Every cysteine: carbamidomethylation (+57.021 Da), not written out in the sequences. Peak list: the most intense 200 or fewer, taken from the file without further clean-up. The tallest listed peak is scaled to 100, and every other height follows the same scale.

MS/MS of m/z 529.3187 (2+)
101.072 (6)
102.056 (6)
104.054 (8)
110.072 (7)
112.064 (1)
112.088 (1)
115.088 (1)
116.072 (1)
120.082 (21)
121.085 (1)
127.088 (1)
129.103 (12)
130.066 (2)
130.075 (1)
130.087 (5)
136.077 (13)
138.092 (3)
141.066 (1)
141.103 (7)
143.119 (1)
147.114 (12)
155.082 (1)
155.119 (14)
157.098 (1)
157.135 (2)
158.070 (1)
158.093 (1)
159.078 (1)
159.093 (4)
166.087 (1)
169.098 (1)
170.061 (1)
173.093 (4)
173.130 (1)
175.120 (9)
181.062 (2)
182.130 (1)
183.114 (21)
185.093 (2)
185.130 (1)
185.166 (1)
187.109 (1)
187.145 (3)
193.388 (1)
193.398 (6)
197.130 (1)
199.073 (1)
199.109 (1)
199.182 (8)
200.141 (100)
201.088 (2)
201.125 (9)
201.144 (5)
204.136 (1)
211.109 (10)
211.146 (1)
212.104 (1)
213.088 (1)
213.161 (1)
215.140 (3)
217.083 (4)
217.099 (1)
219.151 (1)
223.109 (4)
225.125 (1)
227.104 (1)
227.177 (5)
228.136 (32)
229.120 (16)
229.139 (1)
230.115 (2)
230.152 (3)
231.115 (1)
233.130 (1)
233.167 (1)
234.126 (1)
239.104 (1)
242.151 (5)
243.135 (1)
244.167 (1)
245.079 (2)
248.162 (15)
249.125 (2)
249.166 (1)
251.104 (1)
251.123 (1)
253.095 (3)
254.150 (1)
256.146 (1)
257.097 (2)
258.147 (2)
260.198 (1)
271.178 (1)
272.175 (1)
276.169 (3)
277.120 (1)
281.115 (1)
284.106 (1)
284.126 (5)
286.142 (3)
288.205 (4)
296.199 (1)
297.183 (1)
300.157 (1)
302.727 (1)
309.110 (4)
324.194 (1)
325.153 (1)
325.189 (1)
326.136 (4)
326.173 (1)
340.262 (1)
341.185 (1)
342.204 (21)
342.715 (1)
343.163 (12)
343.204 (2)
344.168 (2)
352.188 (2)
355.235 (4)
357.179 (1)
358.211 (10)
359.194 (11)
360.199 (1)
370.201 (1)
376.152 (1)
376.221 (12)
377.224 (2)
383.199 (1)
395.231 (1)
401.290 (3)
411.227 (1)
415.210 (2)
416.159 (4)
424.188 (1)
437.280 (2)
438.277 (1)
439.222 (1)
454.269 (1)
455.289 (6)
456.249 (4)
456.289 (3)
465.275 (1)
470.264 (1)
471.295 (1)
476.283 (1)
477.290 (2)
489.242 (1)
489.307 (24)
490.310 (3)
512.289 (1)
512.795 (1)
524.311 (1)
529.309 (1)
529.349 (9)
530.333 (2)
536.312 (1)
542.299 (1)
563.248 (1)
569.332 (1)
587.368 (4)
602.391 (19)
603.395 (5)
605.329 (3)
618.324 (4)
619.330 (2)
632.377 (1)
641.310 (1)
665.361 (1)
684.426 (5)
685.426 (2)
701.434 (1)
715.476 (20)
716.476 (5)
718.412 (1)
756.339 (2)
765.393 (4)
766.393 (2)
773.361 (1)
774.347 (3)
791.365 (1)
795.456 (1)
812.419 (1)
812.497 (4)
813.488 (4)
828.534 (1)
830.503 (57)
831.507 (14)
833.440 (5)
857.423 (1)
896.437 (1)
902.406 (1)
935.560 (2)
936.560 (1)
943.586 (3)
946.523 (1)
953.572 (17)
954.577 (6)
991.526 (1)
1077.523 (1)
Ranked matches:
1. NLDLLLQTK [high]
Elemental formula: C47H84N12O15 | Order not fixed by the main ion series: none
Marked peaks: 101.072 imm. Q, 129.103 y1-H2O, 130.087 y1-NH3, 147.114 y1, 199.182 int(LL-CO), 200.141 a2, 201.125 int(LD-CO), 201.144 a2 isotope, 211.109 b2-NH3, 212.104 int(QT-H2O), 227.177 int(LL), 228.136 b2, 229.120 int(LD), 229.139 b2 isotope, 230.115 int(QT), 230.152 y2-H2O, 231.115 int(QT) isotope, 242.151 int(LQ), 248.162 y2, 249.166 y2 isotope, 325.153 b3-H2O, 326.136 b3-NH3, 340.262 int(LLL), 342.204 int(LDL), 343.163 b3, 343.204 int(LDL) isotope, 344.168 b3 isotope, 355.235 int(LLQ), 358.211 y3-H2O, 359.194 y3-NH3, 360.199 y3-NH3 isotope, 376.221 y3, 377.224 y3 isotope, 439.222 b4-NH3, 455.289 int(LDLL), 456.249 b4, 456.289 int(LDLL) isotope, 471.295 y4-H2O, 489.307 y4, 490.310 y4 isotope, 569.332 b5, 602.391 y5, 603.395 y5 isotope, 715.476 y6, 716.476 y6 isotope, 812.497 y7-H2O, 830.503 y7, 831.507 y7 isotope, 943.586 y8

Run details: Species of origin: Homo sapiens. Conditions of this sample: material: saliva; clinical group: healthy. Cleaved with trypsin. Fragmentation: HCD.